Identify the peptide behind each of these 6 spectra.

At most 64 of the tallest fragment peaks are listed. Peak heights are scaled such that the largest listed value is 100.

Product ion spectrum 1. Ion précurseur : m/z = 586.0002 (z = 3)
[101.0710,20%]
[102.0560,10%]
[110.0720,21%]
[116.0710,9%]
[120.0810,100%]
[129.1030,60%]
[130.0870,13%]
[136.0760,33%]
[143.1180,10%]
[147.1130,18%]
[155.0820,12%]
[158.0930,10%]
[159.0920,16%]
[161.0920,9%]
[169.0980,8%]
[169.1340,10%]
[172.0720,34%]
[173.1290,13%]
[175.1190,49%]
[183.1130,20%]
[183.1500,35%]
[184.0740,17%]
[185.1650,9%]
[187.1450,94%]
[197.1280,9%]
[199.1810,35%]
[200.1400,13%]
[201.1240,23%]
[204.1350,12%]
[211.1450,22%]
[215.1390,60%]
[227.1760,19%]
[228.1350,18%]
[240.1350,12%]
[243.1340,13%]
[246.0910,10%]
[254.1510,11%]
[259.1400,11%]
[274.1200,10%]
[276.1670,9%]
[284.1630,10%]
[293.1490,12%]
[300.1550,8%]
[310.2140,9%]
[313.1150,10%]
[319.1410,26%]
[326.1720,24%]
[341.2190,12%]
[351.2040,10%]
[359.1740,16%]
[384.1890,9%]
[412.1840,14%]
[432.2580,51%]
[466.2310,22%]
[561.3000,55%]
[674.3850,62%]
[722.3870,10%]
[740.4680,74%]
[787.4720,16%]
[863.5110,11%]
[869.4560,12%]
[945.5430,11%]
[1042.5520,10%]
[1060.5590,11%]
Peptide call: TLVTAPLDGTILEGVTR (0.99)
Error: +0.5 ppm | Cleavages seen: 9 of 16 | Precursor neutral mass: 1754.979 Da
Peak labels: immonium E at 102.0560 | y(1)-NH3 at 158.0930 | y(1) at 175.1190 | a(2) at 187.1450 | b(2)-H2O at 197.1280 | b(2) at 215.1390 | y(2)-NH3 at 259.1400 | y(2) at 276.1670 | int LEG at 300.1550 | int PLD at 326.1720 | y(4) at 432.2580 | y(5) at 561.3000 | y(6) at 674.3850 | y(7) at 787.4720 | y(9) at 945.5430 | y(10)-H2O at 1042.5520 | y(10) at 1060.5590

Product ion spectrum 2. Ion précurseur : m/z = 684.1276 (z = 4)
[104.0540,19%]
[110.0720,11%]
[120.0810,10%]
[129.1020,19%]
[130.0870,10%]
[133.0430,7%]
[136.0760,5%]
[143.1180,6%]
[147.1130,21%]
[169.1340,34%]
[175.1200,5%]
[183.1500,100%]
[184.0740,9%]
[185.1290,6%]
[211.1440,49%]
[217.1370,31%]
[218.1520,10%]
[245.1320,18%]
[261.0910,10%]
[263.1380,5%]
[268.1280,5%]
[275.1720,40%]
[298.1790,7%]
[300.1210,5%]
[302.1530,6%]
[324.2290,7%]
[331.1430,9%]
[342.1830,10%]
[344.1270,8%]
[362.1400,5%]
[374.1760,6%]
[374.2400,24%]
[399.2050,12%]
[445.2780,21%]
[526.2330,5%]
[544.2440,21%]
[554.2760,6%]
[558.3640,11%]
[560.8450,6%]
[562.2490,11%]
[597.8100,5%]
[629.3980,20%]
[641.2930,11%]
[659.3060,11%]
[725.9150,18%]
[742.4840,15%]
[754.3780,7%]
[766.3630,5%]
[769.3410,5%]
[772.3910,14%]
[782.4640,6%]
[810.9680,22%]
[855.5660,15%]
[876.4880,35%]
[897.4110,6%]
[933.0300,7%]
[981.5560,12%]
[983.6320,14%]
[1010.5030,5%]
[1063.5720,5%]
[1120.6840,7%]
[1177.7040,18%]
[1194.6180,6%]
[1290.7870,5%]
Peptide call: LMETSPIPIMGIC[+57.0215]LGHQLLALAVGAK (0.99)
Error: +0.8 ppm | Cleavages seen: 23 of 25 | Precursor neutral mass: 2732.481 Da
Peak labels: immonium M at 104.0540 | immonium H at 110.0720 | y(1)-H2O at 129.1020 | y(1)-NH3 at 130.0870 | immonium C(cam) at 133.0430 | y(1) at 147.1130 | int PI-CO at 183.1500 | int LA at 185.1290 | int PI at 211.1440 | a(2) at 217.1370 | y(2) at 218.1520 | b(2) at 245.1320 | int ME at 261.0910 | y(3) at 275.1720 | int SPI at 298.1790 | int IMG at 302.1530 | int IPI at 324.2290 | int GIC[+57.0215] at 331.1430 | int PIM at 342.1830 | int MET-H2O at 344.1270 | int MET at 362.1400 | b(3) at 374.1760 | y(4) at 374.2400 | int PIMG at 399.2050 | y(5) at 445.2780 | b(5)-H2O at 544.2440 | y(6) at 558.3640 | y(11)++ at 560.8450 | b(5) at 562.2490 | y(7) at 629.3980 | b(6)-H2O at 641.2930 | b(6) at 659.3060 | y(14)++ at 725.9150 | y(8) at 742.4840 | b(7)-H2O at 754.3780 | b(7) at 772.3910 | y(15)++ at 782.4640 | y(16)++ at 810.9680 | y(9) at 855.5660 | y(17)++ at 876.4880 | y(18)++ at 933.0300 | y(19)++ at 981.5560 | y(10) at 983.6320 | y(11) at 1120.6840 | y(12) at 1177.7040 | y(13) at 1290.7870

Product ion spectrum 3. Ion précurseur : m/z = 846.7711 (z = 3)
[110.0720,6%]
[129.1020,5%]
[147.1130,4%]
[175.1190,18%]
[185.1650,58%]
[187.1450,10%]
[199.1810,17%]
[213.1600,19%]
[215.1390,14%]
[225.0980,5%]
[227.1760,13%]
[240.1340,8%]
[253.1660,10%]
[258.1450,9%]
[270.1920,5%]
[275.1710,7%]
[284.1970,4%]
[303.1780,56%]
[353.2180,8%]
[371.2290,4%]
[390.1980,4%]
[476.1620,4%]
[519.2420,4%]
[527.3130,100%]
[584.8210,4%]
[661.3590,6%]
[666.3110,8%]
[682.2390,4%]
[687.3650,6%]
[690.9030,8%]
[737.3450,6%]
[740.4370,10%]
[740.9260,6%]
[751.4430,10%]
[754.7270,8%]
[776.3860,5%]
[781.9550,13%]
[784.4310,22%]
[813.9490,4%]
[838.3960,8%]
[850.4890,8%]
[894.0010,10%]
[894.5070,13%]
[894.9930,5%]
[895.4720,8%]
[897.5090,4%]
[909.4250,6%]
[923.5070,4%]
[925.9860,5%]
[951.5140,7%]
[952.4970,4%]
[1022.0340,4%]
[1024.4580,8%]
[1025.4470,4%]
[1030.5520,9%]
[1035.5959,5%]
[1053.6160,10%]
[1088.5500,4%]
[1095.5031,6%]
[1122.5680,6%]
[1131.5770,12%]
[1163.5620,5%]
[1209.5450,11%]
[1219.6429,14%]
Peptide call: LVSDGTDSHM[+15.9949]VLVDLRPIGVDGAR (0.90)
Error: +0.3 ppm | Cleavages seen: 10 of 23 | Precursor neutral mass: 2537.291 Da
Peak labels: immonium H at 110.0720 | y(1) at 175.1190 | a(2) at 185.1650 | b(2) at 213.1600 | int SH at 225.0980 | int LR at 270.1920 | y(3) at 303.1780 | y(10)++ at 527.3130 | y(11)++ at 584.8210 | y(13)++ at 690.9030 | y(14)++ at 740.4370 | y(15)-CH4SO++ at 781.9550 | y(8) at 784.4310 | y(15)++ at 813.9490 | y(17)-CH4SO++ at 894.0010 | y(17)-CH4SO++ isotope at 894.5070 | y(9)-NH3 at 923.5070 | y(17)++ at 925.9860 | y(10)-H2O at 1035.5959 | y(10) at 1053.6160 | y(22)-CH4SO++ at 1131.5770 | y(22)++ at 1163.5620

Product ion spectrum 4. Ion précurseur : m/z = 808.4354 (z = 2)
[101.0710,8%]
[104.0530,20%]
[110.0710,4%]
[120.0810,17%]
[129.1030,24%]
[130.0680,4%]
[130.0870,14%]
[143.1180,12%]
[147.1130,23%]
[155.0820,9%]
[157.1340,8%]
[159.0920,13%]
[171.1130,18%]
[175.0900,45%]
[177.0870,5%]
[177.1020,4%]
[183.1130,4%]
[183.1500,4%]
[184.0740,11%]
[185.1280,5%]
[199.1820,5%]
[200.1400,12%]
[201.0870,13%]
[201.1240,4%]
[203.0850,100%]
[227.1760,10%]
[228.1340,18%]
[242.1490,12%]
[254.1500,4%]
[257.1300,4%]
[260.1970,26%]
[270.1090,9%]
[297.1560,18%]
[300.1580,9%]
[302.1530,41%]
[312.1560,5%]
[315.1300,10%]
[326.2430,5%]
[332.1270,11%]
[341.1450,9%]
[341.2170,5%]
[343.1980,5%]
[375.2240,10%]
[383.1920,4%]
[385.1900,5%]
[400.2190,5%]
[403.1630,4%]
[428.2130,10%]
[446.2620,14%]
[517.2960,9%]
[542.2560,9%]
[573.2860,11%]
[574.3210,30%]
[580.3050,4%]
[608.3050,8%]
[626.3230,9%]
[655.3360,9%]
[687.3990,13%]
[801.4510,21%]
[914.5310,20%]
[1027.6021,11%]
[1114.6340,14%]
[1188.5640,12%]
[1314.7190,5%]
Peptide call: MAVAESLLNLGAADIK (0.99)
Error: -5.5 ppm | Cleavages seen: 13 of 15 | Precursor neutral mass: 1614.856 Da
Peak labels: immonium M at 104.0530 | y(1)-H2O at 129.1030 | y(1)-NH3 at 130.0870 | int AV-CO at 143.1180 | y(1) at 147.1130 | int AV at 171.1130 | a(2) at 175.0900 | int SL-H2O at 183.1130 | int LL-CO at 199.1820 | int LN-CO at 200.1400 | int AE at 201.0870 | int SL at 201.1240 | b(2) at 203.0850 | int LL at 227.1760 | int LN at 228.1340 | int AVA at 242.1490 | y(2) at 260.1970 | int VAE at 300.1580 | b(3) at 302.1530 | int GAAD at 315.1300 | int LLN at 341.2170 | y(3) at 375.2240 | y(4) at 446.2620 | y(5) at 517.2960 | y(6) at 574.3210 | y(7) at 687.3990 | y(8) at 801.4510 | y(9) at 914.5310 | y(10) at 1027.6021 | y(11) at 1114.6340 | y(13) at 1314.7190

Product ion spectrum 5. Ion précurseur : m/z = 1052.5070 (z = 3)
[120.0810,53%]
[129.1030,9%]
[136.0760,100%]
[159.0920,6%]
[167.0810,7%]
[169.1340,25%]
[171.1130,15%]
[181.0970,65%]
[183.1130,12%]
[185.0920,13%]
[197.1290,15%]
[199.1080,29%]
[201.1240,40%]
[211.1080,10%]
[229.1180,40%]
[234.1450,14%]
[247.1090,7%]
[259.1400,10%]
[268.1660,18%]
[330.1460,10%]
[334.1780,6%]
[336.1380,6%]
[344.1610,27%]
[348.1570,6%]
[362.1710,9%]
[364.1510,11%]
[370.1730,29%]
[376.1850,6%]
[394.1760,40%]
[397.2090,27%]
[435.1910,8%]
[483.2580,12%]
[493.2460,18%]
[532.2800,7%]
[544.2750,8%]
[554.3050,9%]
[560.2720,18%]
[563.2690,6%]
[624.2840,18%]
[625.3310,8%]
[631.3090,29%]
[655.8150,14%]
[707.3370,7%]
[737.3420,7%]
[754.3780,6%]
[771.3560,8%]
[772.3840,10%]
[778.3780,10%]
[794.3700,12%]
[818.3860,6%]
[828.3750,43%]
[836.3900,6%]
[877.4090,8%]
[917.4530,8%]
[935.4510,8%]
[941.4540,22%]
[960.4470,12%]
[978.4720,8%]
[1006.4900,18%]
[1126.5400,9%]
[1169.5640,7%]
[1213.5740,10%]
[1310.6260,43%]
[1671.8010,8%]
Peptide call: EVFPVAEYAYTTIPTYPSGQIGFMVC[+57.0215]SK (0.99)
Error: -1.3 ppm | Cleavages seen: 18 of 27 | Precursor neutral mass: 3154.499 Da
Peak labels: immonium F at 120.0810 | y(1)-H2O at 129.1030 | immonium Y at 136.0760 | int PS-H2O at 167.0810 | int PV-CO at 169.1340 | int VA at 171.1130 | int PT-H2O at 181.0970 | int PS at 185.0920 | int PV at 197.1290 | int PT at 199.1080 | a(2) at 201.1240 | b(2)-H2O at 211.1080 | b(2) at 229.1180 | y(2) at 234.1450 | int PVA at 268.1660 | int YPS-H2O at 330.1460 | int GFM at 336.1380 | int PTY-H2O at 344.1610 | int YPS at 348.1570 | int PTY at 362.1710 | int AEY at 364.1510 | int PSGQ at 370.1730 | b(3) at 376.1850 | y(3) at 394.1760 | int PVAE at 397.2090 | int AEYA at 435.1910 | int PSGQI at 483.2580 | y(4) at 493.2460 | b(5)-H2O at 554.3050 | int PVAEY at 560.2720 | y(5) at 624.2840 | b(6)-H2O at 625.3310 | int PVAEYA at 631.3090 | y(12)++ at 655.8150 | y(13)++ at 737.3420 | b(7)-H2O at 754.3780 | y(6) at 771.3560 | b(7) at 772.3840 | y(7) at 828.3750 | y(15)++ at 836.3900 | b(8)-H2O at 917.4530 | b(8) at 935.4510 | y(8) at 941.4540 | b(9) at 1006.4900 | y(10) at 1126.5400 | b(10) at 1169.5640 | y(11) at 1213.5740 | y(12) at 1310.6260 | y(15) at 1671.8010

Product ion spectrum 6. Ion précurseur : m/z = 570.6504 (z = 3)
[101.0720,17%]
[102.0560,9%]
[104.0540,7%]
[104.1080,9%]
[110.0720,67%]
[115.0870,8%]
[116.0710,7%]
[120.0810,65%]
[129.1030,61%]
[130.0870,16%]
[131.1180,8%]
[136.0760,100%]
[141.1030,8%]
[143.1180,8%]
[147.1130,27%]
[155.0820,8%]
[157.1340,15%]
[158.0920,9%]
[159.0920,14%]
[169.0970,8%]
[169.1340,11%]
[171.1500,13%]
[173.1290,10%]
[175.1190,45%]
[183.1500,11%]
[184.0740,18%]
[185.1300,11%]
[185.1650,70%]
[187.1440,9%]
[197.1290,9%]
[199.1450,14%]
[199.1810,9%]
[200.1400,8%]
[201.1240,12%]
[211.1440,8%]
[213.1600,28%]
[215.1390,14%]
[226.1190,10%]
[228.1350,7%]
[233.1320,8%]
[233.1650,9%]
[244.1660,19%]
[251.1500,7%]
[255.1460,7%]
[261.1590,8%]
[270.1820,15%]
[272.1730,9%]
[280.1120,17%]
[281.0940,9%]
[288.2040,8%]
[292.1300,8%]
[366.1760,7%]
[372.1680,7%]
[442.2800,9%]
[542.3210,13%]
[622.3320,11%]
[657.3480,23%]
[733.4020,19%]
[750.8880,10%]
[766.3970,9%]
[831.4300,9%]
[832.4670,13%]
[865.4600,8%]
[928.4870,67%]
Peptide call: VIVVAYHPSNNELVR (0.90)
Error: +1.9 ppm | Cleavages seen: 4 of 14 | Precursor neutral mass: 1708.929 Da
Peak labels: immonium E at 102.0560 | immonium H at 110.0720 | immonium Y at 136.0760 | y(1)-NH3 at 158.0920 | y(1) at 175.1190 | a(2) at 185.1650 | b(2) at 213.1600 | int VVA at 270.1820 | int AYH at 372.1680 | y(7) at 831.4300 | y(8) at 928.4870

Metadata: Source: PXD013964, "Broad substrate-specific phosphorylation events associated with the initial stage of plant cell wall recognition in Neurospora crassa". The sample was prepared from Neurospora crassa. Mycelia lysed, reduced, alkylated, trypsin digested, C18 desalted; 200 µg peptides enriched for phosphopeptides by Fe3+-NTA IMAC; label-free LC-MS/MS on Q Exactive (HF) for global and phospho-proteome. Recorded for this sample: strain: FGSC 2489; genotype: wild type; medium: Vogel's salts, pre-grown on 2% sucrose; treatment: D-galacturonic acid + L-rhamnose; dose: 1 mM each; time: 2 minute. Digestion was done with trypsin.